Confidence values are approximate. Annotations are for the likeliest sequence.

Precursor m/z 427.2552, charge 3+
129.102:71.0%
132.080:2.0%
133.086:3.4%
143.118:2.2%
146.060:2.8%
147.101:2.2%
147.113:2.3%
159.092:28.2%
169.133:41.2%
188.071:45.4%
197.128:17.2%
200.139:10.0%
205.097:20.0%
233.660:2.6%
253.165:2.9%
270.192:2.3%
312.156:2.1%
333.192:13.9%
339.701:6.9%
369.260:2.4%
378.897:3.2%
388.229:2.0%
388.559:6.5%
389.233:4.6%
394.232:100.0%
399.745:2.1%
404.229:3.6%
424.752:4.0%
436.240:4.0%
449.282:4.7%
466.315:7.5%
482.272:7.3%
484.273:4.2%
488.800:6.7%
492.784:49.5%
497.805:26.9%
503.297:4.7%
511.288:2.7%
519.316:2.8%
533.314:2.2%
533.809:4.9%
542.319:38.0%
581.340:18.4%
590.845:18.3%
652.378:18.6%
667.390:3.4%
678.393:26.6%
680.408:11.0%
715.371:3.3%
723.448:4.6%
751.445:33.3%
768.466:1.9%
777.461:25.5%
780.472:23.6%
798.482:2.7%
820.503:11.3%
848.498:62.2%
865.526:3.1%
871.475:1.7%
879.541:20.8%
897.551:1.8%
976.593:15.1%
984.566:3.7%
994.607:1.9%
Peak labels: 205.10 is y1 | 333.19 is y2 | 404.23 is y3 | 503.30 is y4 | 715.37 is y6 | 871.48 is y7 | 436.24 is y7++ | 984.57 is y8 | 492.78 is y8++ | 542.32 is y9++ | 590.85 is y10++ | 394.23 is y10+++ | 197.13 is b2 | 777.46 is b7 | 389.23 is b7++ | 484.27 is y8-NH3++ | 533.31 is y9-H2O++ | 533.81 is y9-NH3++ | 169.13 is a2 | 312.16 is int PDV | 369.26 is int VIR | 466.32 is int PVIR | 482.27 is int IRPD | 511.29 is int PDVAK | 678.39 is int PVIRPD | 159.09 is immonium W
Possible sequences:
1. VPVIRPDVAKW (0.99)
Modifications: none | Formula: C61H98N16O14 | Theoretical neutral mass: 1278.7448 Da | Explained intensity: 49% | Backbone bonds with an ion: 9 of 10 | From protein: Propionyl-CoA carboxylase alpha chain, mitochondrial (Pcca, Q91ZA3) | Protein positions: 545-555 | Protein's organism: Mus musculus | Observed mass: 1278.744 Da | Peptide ends: one end was not made by the enzyme | Order taken from the database: P6-D7

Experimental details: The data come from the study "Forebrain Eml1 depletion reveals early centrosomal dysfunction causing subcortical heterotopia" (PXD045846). Organism of origin: Mus musculus. Neuro2A cells transfected with BioID constructs, biotin (0.05 mM) overnight, lysis, streptavidin bead enrichment, on-bead reduction, alkylation and trypsin digestion, C18 StageTip cleanup, LC-MS/MS on Q Exactive. The proteins had been digested by trypsin. Run on Q Exactive, fragmented with HCD.